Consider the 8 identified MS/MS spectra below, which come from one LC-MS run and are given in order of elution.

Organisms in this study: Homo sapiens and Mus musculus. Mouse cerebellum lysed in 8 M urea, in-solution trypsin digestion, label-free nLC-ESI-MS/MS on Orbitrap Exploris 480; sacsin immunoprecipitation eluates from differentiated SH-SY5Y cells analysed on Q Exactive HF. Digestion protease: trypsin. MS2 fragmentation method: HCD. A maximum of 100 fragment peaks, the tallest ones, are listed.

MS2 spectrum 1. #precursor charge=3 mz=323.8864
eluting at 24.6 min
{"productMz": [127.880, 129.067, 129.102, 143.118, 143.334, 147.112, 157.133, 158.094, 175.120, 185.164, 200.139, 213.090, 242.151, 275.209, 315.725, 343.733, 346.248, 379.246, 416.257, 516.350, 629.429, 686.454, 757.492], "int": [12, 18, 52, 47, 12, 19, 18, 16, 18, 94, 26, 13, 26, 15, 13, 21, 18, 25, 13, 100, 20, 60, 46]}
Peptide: VIAGIGLAKK
Confidence in the match: firm, 99%
Lower-ranked matches: nothing close
Precursor mass error: -0.9 ppm; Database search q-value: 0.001; Residues the ladder does not order: V1-I2, G6-L7
Fragment ions: 147.112 = y(1), 275.209 = y(2), 346.248 = y(3), 516.350 = y(5), 629.429 = y(6), 686.454 = y(7), 343.733 = y(7)^2, 757.492 = y(8), 379.246 = y(8)^2, 129.102 = y(1)-18, 185.164 = a(2), 129.067 = int(AG), 200.139 = int(AK), 242.151 = int(IAG)

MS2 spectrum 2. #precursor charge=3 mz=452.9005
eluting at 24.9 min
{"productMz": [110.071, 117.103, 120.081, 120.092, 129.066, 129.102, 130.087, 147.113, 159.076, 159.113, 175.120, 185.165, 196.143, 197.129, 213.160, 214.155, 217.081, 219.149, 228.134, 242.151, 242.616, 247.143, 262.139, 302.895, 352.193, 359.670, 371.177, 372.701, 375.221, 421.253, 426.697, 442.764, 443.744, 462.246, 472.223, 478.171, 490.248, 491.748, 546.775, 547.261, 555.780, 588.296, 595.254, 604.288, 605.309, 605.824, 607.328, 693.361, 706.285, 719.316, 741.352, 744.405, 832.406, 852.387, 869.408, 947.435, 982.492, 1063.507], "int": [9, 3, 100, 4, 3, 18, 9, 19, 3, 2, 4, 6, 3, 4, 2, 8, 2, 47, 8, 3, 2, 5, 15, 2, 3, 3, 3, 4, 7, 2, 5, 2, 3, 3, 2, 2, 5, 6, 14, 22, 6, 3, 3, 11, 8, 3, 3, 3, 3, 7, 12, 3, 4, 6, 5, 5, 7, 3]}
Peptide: FVQLQHNDIDK
Confidence in the match: firm, 99%
Lower-ranked matches: nothing close
Precursor mass error: -2.7 ppm; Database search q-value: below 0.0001; Residues the ladder does not order: Q3-L4
Fragment ions: 147.113 = y(1), 262.139 = y(2), 375.221 = y(3), 490.248 = y(4), 604.288 = y(5), 741.352 = y(6), 371.177 = y(6)^2, 869.408 = y(7), 555.780 = y(9)^2, 605.309 = y(10)^2, 247.143 = b(2), 491.748 = b(8)^2, 129.102 = y(1)-18, 130.087 = y(1)-17, 852.387 = y(7)-17, 426.697 = y(7)-17^2, 546.775 = y(9)-18^2, 547.261 = y(9)-17^2, 219.149 = a(2), 214.155 = int(QL-28), 228.134 = int(VQ), 242.151 = int(QL), 110.071 = Imm-H, 120.081 = Imm-F

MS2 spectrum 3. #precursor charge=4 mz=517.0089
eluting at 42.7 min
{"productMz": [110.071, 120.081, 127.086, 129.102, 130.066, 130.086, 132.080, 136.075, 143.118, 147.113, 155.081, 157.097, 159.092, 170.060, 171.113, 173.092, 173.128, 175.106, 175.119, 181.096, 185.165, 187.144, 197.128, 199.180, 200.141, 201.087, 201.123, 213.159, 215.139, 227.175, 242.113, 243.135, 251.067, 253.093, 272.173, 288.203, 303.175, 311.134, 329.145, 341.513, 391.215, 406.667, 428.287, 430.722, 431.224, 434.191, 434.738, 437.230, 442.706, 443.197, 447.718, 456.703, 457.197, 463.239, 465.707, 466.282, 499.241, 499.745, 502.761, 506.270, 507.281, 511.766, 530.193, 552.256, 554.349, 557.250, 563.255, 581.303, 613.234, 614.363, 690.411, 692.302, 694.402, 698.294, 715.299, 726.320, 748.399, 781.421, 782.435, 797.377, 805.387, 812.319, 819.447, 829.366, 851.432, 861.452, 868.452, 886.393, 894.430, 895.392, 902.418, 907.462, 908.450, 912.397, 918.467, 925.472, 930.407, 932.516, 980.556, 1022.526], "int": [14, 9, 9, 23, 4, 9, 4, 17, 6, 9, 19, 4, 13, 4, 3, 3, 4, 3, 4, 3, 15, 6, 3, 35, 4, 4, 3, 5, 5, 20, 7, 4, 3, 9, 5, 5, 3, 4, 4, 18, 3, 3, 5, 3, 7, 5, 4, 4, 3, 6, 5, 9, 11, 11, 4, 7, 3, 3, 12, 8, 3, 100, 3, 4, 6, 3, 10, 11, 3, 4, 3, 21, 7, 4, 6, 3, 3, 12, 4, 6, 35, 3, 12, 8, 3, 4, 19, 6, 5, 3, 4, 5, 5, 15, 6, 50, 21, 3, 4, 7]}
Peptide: WLHDYNTLPGSSIDRYK
Confidence in the match: firm, 99%
Lower-ranked matches: nothing close
Precursor mass error: +0.0 ppm; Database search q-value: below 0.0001; Residues the ladder does not order: W1-H3, Y5-N6, S12-I13, R15-Y16
Fragment ions: 147.113 = y(1), 466.282 = y(3), 581.303 = y(4), 781.421 = y(6), 391.215 = y(6)^2, 868.452 = y(7), 925.472 = y(8), 463.239 = y(8)^2, 1022.526 = y(9), 511.766 = y(9)^2, 341.513 = y(9)^3, 437.230 = b(3), 552.256 = b(4), 829.366 = b(6), 930.407 = b(7), 465.707 = b(7)^2, 129.102 = y(1)-18, 130.086 = y(1)-17, 851.432 = y(7)-17, 907.462 = y(8)-18, 908.450 = y(8)-17, 502.761 = y(9)-18^2, 406.667 = b(6)-17^2, 912.397 = b(7)-18, 456.703 = b(7)-18^2, 457.197 = b(7)-17^2, 272.173 = a(2), 902.418 = a(7), 127.086 = int(PG-28), 155.081 = int(PG), 173.128 = int(SI-28), 187.144 = int(TL-28), 197.128 = int(TL-18), 201.123 = int(SI), 215.139 = int(TL), 242.113 = int(PGS), 253.093 = int(HD), 329.145 = int(PGSS), 110.071 = Imm-H, 136.075 = Imm-Y, 159.092 = Imm-W

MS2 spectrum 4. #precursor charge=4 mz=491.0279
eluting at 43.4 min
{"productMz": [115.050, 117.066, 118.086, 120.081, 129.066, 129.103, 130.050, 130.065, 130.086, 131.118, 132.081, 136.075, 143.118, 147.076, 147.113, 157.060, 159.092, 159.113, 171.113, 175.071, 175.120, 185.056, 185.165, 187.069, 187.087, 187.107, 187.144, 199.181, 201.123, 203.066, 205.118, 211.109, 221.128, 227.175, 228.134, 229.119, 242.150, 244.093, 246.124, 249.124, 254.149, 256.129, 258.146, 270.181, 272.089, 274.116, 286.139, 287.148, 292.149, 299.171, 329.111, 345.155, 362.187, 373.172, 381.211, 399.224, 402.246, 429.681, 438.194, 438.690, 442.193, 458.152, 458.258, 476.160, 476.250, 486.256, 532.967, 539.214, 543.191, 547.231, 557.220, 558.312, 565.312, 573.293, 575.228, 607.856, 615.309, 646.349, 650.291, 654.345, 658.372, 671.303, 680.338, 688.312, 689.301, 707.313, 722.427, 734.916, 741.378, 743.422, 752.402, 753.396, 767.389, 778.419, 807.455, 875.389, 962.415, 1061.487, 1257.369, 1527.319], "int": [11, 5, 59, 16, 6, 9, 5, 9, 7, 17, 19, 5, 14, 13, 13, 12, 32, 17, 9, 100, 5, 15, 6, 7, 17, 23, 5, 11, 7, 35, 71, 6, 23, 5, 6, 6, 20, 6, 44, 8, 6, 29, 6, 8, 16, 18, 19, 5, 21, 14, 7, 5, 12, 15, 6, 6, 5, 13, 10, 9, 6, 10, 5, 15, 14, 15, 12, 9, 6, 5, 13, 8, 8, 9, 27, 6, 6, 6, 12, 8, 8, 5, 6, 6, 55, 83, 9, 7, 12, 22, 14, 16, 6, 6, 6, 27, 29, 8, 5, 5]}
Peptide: TFVQGLTVGREVANRVSK
Confidence in the match: good, 90%
Lower-ranked matches: nothing close
Precursor mass error: -1.5 ppm; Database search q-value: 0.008; Residues the ladder does not order: T1-F2, G5-L6, G9-S17
Fragment ions: 147.113 = y(1), 558.312 = y(10)^2, 607.856 = y(11)^2, 658.372 = y(12)^2, 743.422 = y(14)^2, 807.455 = y(15)^2, 249.124 = b(2), 476.250 = b(4), 646.349 = b(6), 129.103 = y(1)-18, 130.086 = y(1)-17, 734.916 = y(14)-17^2, 221.128 = a(2), 120.081 = Imm-F

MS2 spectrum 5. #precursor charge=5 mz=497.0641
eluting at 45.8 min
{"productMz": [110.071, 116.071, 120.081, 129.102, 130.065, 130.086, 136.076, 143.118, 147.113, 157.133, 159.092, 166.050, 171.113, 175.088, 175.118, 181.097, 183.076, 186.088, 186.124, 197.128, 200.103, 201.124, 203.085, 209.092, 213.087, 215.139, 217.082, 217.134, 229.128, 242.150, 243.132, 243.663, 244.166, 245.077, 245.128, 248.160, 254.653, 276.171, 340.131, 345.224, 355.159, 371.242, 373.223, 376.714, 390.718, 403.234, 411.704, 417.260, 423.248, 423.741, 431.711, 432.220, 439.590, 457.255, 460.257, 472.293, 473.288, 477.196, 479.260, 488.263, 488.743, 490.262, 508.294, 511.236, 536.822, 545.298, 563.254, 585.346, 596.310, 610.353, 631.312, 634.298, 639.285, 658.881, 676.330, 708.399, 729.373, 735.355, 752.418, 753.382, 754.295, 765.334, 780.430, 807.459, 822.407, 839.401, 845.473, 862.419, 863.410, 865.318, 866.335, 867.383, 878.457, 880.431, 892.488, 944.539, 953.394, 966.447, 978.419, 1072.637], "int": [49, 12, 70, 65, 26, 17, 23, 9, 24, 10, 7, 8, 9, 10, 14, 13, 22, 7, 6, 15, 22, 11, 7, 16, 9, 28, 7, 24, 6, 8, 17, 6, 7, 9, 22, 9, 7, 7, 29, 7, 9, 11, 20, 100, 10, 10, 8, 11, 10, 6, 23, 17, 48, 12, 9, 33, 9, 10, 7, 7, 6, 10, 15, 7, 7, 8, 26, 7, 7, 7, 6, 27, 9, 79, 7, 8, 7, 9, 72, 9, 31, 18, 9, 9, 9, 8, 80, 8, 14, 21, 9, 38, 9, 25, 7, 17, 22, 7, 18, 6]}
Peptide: AQDEGHLSDIVPFKVPGKDTVTK
Confidence in the match: good, 90%
Lower-ranked matches: nothing close
Precursor mass error: -2.8 ppm; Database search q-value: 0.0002; Residues the ladder does not order: A1-Q2, D3-D9, I10-V11, P16-V21
Fragment ions: 147.113 = y(1), 248.160 = y(2), 845.473 = y(8), 944.539 = y(9), 1072.637 = y(10), 536.822 = y(10)^2, 610.353 = y(11)^2, 658.881 = y(12)^2, 439.590 = y(12)^3, 200.103 = b(2), 953.394 = b(9), 129.102 = y(1)-18, 130.086 = y(1)-17, 116.071 = y(2)-17^2, 545.298 = y(5)-18, 183.076 = b(2)-17, 373.223 = int(PFK), 472.293 = int(VPFK), 110.071 = Imm-H, 120.081 = Imm-F

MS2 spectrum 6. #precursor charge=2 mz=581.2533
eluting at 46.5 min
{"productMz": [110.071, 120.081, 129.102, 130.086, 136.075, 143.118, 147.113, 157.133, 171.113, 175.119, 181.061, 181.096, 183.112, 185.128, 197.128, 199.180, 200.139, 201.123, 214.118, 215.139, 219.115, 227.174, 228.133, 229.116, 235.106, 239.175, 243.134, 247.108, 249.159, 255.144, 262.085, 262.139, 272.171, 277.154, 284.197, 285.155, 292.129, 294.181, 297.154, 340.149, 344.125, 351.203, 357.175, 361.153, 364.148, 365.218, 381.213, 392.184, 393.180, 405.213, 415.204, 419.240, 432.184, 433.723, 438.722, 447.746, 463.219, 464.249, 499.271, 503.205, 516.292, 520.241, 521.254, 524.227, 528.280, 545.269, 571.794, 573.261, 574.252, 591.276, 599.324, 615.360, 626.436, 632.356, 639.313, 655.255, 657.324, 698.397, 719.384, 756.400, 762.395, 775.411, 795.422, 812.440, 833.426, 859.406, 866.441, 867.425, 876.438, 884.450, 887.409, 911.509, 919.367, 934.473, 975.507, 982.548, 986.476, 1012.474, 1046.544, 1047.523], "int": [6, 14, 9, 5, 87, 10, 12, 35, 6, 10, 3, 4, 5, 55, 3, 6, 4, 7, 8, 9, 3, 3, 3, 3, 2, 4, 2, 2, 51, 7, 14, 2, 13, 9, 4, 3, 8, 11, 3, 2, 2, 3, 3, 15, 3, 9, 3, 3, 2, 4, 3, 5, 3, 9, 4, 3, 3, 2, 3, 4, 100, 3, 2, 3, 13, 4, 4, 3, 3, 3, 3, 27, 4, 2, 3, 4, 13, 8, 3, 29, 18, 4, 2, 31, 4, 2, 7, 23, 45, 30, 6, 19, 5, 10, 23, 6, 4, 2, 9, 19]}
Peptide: ELYTMMMDK
Confidence in the match: good, 90%
Lower-ranked matches: nothing close
Precursor mass error: +0.4 ppm; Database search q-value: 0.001; Residues the ladder does not order: E1-L2, Y3-T4
Fragment ions: 147.113 = y(1), 262.139 = y(2), 393.180 = y(3), 524.227 = y(4), 655.255 = y(5), 919.367 = y(7), 243.134 = b(2), 129.102 = y(1)-18, 130.086 = y(1)-17, 215.139 = a(2), 136.075 = Imm-Y

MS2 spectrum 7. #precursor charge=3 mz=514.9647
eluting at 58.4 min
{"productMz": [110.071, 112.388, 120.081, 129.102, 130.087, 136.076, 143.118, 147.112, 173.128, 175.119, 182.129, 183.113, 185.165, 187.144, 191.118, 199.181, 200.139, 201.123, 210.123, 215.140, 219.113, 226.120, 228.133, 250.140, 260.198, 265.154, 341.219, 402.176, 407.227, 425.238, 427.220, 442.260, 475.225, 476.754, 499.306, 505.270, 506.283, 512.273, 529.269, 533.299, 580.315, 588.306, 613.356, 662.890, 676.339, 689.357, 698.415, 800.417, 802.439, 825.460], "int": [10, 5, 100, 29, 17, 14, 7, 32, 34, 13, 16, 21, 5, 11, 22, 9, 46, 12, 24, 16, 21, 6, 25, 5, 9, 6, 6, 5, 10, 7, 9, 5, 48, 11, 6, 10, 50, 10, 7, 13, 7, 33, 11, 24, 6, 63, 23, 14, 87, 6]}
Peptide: FAVLDRMHSLLIK
Confidence in the match: firm, 99%
Lower-ranked matches: nothing close
Precursor mass error: -1.9 ppm; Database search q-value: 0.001; Residues the ladder does not order: L4-D5, R6-S9
Fragment ions: 147.112 = y(1), 260.198 = y(2), 187.144 = y(3)^2, 499.306 = y(8)^2, 613.356 = y(10)^2, 662.890 = y(11)^2, 698.415 = y(12)^2, 219.113 = b(2), 529.269 = b(9)^2, 129.102 = y(1)-18, 130.087 = y(1)-17, 191.118 = a(2), 110.071 = Imm-H, 120.081 = Imm-F

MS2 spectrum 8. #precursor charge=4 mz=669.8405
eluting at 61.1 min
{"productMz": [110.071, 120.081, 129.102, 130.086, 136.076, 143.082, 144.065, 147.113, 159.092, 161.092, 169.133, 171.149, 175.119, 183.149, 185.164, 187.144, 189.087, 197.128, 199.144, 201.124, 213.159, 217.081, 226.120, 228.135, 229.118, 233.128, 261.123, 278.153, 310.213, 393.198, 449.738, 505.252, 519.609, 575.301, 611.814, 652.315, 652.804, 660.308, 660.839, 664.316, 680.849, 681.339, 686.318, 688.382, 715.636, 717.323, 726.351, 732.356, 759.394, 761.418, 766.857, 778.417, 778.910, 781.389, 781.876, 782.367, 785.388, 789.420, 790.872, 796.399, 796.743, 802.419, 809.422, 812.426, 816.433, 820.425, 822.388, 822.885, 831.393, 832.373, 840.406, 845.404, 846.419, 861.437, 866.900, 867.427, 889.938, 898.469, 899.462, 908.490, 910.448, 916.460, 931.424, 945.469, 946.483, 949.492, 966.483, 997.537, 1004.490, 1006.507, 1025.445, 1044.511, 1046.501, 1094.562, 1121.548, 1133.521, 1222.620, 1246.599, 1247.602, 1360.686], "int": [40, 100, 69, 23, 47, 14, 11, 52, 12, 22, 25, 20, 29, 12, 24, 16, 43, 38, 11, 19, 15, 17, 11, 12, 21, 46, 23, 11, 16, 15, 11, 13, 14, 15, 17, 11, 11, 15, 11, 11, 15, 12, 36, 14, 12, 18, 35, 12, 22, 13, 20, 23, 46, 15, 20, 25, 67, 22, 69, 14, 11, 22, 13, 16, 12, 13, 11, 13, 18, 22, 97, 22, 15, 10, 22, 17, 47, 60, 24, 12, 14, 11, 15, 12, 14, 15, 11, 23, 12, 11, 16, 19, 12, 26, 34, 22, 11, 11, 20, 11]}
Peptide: MAKPEEVLVVENDQGEVVREFMK
Confidence in the match: firm, 99%
Lower-ranked matches: nothing close
Precursor mass error: +1.1 ppm; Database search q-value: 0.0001; Residues the ladder does not order: M1-E6, N12-D13, G15-F21
Fragment ions: 147.113 = y(1), 278.153 = y(2), 1094.562 = y(9), 1222.620 = y(10), 611.814 = y(10)^2, 726.351 = y(12)^2, 790.872 = y(13)^2, 840.406 = y(14)^2, 889.938 = y(15)^2, 946.483 = y(16)^2, 686.318 = b(6), 785.388 = b(7), 393.198 = b(7)^2, 898.469 = b(8), 449.738 = b(8)^2, 997.537 = b(9), 129.102 = y(1)-18, 130.086 = y(1)-17, 261.123 = y(2)-17, 831.393 = y(14)-18^2, 120.081 = Imm-F